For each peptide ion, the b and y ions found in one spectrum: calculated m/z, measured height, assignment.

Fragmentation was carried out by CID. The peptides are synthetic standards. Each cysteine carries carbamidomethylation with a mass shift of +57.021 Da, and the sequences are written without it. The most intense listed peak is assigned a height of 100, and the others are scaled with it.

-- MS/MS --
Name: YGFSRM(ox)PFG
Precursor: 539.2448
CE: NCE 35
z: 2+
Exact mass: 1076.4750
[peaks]
221.092 [8%] = b2
223.108 [4%] = y2
320.160 [25%] = y3
355.668 [1%] = y6^2+
368.160 [7%] = b3
379.668 [4%] = b6^2+
428.195 [11%] = b7^2+
429.202 [35%] = y7^2+
455.193 [8%] = b4
457.713 [8%] = y8^2+
467.196 [11%] = y4
501.729 [100%] = b8^2+
611.294 [11%] = b5
623.297 [14%] = y5
710.329 [44%] = y6
758.329 [46%] = b6
855.382 [4%] = b7
857.397 [16%] = y7
914.419 [10%] = y8

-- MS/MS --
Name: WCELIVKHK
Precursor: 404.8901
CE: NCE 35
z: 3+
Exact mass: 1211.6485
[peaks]
347.117 [25%] = b2
369.255 [25%] = y6^2+
433.777 [38%] = y7^2+
511.335 [25%] = y4
513.792 [100%] = y8^2+
533.779 [38%] = b8^2+

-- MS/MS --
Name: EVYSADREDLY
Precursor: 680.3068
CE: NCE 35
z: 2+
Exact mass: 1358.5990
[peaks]
229.118 [6%] = b2
295.165 [11%] = y2
392.182 [3%] = b3
410.192 [2%] = y3
475.714 [3%] = b8^2+
479.214 [2%] = b4
484.720 [1%] = y8^2+
533.228 [11%] = b9^2+
539.235 [4%] = y4
550.251 [3%] = b5
566.251 [29%] = y9^2+
589.770 [100%] = b10^2+
665.278 [2%] = b6
695.336 [6%] = y5
810.363 [20%] = y6
821.379 [6%] = b7
881.400 [11%] = y7
950.421 [12%] = b8
968.432 [24%] = y8
1065.448 [25%] = b9
1131.495 [24%] = y9
1178.532 [48%] = b10

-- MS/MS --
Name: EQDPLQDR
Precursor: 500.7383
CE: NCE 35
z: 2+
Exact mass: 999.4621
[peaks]
175.119 [8%] = y1
258.108 [5%] = b2
290.146 [100%] = y2
314.674 [34%] = y5^2+
372.188 [20%] = y6^2+
373.135 [3%] = b3
418.204 [55%] = y3
531.289 [7%] = y4
583.272 [1%] = b5
628.341 [73%] = y5
711.331 [1%] = b6
743.368 [37%] = y6

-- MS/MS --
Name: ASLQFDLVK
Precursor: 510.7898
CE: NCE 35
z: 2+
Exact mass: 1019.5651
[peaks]
147.113 [4%] = y1
159.076 [4%] = b2
246.181 [8%] = y2
272.160 [7%] = b3
359.265 [8%] = y3
375.213 [6%] = y6^2+
400.219 [24%] = b4
431.755 [100%] = y7^2+
474.292 [26%] = y4
475.271 [29%] = y8^2+
547.287 [10%] = b5
621.361 [75%] = y5
662.314 [8%] = b6
749.419 [82%] = y6
775.398 [10%] = b7
862.503 [33%] = y7
874.467 [33%] = b8
949.535 [3%] = y8

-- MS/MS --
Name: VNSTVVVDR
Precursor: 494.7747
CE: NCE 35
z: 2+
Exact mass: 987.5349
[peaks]
175.119 [9%] = y1
214.119 [28%] = b2
244.645 [3%] = y4^2+
290.146 [12%] = y2
294.179 [3%] = y5^2+
301.151 [12%] = b3
388.219 [6%] = y7^2+
389.214 [25%] = y3
402.198 [16%] = b4
445.241 [12%] = y8^2+
488.283 [100%] = y4
501.267 [9%] = b5
587.351 [44%] = y5
600.335 [12%] = b6
688.399 [22%] = y6
699.404 [9%] = b7
775.431 [72%] = y7
814.430 [6%] = b8
889.474 [6%] = y8

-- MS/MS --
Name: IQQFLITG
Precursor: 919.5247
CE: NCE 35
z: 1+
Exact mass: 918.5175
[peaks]
370.208 [2%] = b3
517.277 [5%] = b4
550.324 [3%] = y5
630.361 [29%] = b5
678.382 [4%] = y6
743.445 [100%] = b6
806.441 [2%] = y7
844.493 [45%] = b7